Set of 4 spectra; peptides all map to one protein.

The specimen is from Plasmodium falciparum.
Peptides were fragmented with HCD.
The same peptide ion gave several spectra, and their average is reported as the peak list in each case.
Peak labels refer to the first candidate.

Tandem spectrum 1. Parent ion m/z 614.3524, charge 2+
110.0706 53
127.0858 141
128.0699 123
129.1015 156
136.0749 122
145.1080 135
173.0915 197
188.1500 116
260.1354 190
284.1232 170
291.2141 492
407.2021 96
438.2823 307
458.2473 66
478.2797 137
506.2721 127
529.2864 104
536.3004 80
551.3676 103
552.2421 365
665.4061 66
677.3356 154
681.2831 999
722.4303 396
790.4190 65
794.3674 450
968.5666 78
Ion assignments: 291.21 [y1], 438.28 [y2], 551.37 [y3], 665.41 [y4], 722.43 [y5], 968.57 [y7], 260.14 [b1], 407.20 [b2], 506.27 [b3], 677.34 [b5], 790.42 [b6], 478.28 [a3], 145.11 [intact tag]
Proposed sequence: [iTRAQ4plex]-DFVGNLFK[iTRAQ4plex]
Certainty: firm

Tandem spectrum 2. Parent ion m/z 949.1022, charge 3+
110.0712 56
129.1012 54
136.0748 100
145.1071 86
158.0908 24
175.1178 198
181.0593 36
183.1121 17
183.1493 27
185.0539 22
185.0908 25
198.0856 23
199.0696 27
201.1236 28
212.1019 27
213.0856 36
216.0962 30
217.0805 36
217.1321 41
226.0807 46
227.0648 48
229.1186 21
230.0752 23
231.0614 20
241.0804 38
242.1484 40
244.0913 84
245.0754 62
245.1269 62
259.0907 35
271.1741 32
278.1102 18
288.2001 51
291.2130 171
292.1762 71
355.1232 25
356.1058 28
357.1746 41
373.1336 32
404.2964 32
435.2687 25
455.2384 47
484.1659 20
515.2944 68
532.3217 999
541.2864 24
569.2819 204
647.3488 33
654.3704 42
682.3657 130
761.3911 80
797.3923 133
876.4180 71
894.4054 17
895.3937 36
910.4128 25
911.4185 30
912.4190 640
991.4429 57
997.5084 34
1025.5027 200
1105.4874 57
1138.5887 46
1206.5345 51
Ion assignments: 175.12 [y1], 288.20 [y2], 435.27 [y3], 532.32 [y4], 647.35 [y5], 761.39 [y6], 876.42 [y7], 991.44 [y8], 1105.49 [y9], 1206.53 [y10], 292.18 [b1], 455.24 [b2], 569.28 [b3], 682.37 [b4], 797.39 [b5], 912.42 [b6], 1025.50 [b7], 1138.59 [b8], 158.09 [y1-NH3], 271.17 [y2-NH3], 515.29 [y4-NH3], 894.41 [b6-H2O], 895.39 [b6-NH3], 541.29 [a3], 654.37 [a4], 997.51 [a7], 185.09 [internal-DP-CO], 198.09 [internal-TN-H2O], 201.12 [internal-LD-CO], 213.09 [internal-DP], 216.10 [internal-TN], 217.08 [internal-DE-CO], 217.13 [internal-PF-CO], 227.06 [internal-DE-H2O], 229.12 [internal-LD], 230.08 [internal-ND], 231.06 [internal-DD], 241.08 [internal-EE-H2O], 242.15 [internal-IQ], 244.09 [internal-QD], 245.08 [internal-DE], 245.13 [internal-PF], 259.09 [internal-EE], 278.11 [internal-YN], 355.12 [internal-QDE-H2O], 357.17 [internal-IQD], 373.13 [internal-QDE], 136.07 [Y immonium], 145.11 [intact tag]
Proposed sequence: [iTRAQ4plex]-FYNLDDIIQDEETNDDNDPFIR
Certainty: firm

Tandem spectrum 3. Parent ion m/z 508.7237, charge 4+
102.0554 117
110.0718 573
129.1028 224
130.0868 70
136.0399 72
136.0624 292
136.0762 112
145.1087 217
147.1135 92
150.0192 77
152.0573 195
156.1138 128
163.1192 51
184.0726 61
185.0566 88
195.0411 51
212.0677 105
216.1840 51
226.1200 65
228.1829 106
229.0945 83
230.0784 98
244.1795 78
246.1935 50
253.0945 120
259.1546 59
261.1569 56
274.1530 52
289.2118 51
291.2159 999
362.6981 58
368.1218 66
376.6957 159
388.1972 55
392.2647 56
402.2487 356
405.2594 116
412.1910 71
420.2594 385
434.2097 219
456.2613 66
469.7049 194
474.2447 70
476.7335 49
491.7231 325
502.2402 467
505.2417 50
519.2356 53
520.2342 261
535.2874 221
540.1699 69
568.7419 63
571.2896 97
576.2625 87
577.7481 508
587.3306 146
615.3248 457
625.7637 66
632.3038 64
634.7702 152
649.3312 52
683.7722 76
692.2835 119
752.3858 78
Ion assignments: 291.22 [y1], 420.26 [y2], 535.29 [y3], 649.33 [y4], 274.15 [b1], 388.20 [b2], 502.24 [b3], 615.32 [b4], 752.39 [b5], 376.70 [b5++], 434.21 [b6++], 491.72 [b7++], 520.23 [b8++], 577.75 [b9++], 634.77 [b10++], 692.28 [b11++], 402.25 [y2-H2O], 632.30 [y4-NH3], 568.74 [b9-H2O++], 625.76 [b10-H2O++], 683.77 [b11-NH3++], 474.24 [a3], 587.33 [a4], 229.09 [internal-NN], 230.08 [internal-DN], 253.09 [internal-HD], 368.12 [internal-HDD], 102.06 [E immonium], 110.07 [H immonium], 145.11 [intact tag]
Proposed sequence: [iTRAQ4plex]-ENNIHDDGDNDNDEK[iTRAQ4plex]
Certainty: firm

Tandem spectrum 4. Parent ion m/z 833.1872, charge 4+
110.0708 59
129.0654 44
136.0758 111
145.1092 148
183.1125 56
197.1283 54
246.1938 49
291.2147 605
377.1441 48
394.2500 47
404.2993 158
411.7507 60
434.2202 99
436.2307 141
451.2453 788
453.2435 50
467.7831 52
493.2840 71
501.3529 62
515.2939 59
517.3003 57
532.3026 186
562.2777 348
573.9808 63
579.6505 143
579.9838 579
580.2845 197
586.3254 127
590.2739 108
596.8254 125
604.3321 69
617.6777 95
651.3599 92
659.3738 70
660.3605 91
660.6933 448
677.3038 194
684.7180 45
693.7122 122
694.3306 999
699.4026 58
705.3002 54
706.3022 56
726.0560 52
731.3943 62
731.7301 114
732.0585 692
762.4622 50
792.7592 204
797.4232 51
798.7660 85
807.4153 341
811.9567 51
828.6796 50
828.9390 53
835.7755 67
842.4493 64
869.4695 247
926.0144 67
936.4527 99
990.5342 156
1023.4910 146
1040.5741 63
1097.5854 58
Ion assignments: 291.21 [y1], 451.25 [y2], 580.28 [y3], 694.33 [y4], 807.42 [y5], 936.45 [y6], 1023.49 [y7], 515.29 [b3], 394.25 [b4++], 467.78 [b5++], 532.30 [b6++], 596.83 [b7++], 811.96 [b10++], 869.47 [b11++], 579.98 [b11+++], 926.01 [b12++], 617.68 [b12+++], 990.53 [b13++], 660.69 [b13+++], 693.71 [b14+++], 1097.59 [b15++], 732.06 [b15+++], 798.77 [b17+++], 434.22 [y2-NH3], 562.28 [y3-H2O], 677.30 [y4-NH3], 828.68 [prec-H2O++++], 145.11 [intact tag], 828.94 [prec-H2O++++ 13C]
Proposed sequence: [iTRAQ4plex]-ELQK[iTRAQ4plex]FEEGTK[iTRAQ4plex]DIEVDLSEINEC[Carbamidomethyl]K[iTRAQ4plex]
Certainty: firm

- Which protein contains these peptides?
  Niemann-Pick type C1-related protein (NCR1, Q8I266).

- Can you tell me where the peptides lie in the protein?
  ELQKFEEGTKDIEVDLSEINECK (109-131), FYNLDDIIQDEETNDDNDPFIR (452-473), ENNIHDDGDNDNDEK (689-703), DFVGNLFK (1241-1248).

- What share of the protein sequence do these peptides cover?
  They cover 68 of 1470 residues (5%).